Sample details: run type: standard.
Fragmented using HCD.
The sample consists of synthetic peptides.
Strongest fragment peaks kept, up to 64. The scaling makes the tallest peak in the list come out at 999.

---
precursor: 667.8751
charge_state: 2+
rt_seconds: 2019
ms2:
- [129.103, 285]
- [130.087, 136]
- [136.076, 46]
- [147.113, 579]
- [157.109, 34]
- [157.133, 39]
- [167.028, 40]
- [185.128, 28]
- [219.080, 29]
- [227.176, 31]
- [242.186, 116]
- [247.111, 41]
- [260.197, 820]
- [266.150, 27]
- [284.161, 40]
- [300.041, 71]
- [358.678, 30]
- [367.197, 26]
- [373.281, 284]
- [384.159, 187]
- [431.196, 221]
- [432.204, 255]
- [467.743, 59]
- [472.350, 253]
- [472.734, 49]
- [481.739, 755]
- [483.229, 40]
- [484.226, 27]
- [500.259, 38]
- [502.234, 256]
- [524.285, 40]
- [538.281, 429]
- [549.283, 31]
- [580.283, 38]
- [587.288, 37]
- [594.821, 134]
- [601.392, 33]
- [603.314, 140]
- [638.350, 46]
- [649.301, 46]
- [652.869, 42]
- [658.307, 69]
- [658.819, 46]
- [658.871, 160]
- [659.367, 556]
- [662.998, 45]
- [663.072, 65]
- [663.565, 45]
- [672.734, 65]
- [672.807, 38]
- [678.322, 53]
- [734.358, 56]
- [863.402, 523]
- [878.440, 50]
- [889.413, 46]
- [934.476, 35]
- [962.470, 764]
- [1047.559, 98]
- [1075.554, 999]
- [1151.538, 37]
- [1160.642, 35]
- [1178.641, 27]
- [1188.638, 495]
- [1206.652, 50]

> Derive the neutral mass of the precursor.
A neutral mass of 1333.736 Da follows from (m/z − 1.00728) × 2.

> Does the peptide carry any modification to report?
No reportable modification.

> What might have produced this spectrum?
RASGQSFEVILK (almost certain, 99%)

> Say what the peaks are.
y1-H2O at 129.103; y1-NH3 at 130.087; y1 at 147.113; internal IL at 227.176; y2-H2O at 242.186; y2 at 260.197; b7-H2O^2 at 358.678; y3 at 373.281; b8^2 at 432.204; y4 at 472.350; b9-H2O^2 at 472.734; b9^2 at 481.739; b5-NH3 at 483.229; b5 at 500.259; b10^2 at 538.281; b6 at 587.288; b11^2 at 594.821; y5 at 601.392; precursor-H2O^2 at 658.871; precursor-NH3^2 at 659.367; b7 at 734.358; b8 at 863.402; a9 at 934.476; b9 at 962.470; a10 at 1047.559; b10 at 1075.554; y11-H2O at 1160.642; y11 at 1178.641; b11 at 1188.638

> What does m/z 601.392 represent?
m/z 601.392 is assigned as y5, that is, the last 5 residues (EVILK), charge 1+.

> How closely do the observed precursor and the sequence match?
Using the theoretical m/z of 667.8750, one obtains an error of +0.2 ppm.

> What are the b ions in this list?
b5, b6, b7, b8, b9, b10 and b11.

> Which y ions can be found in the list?
y1, y2, y3, y4, y5 and y11.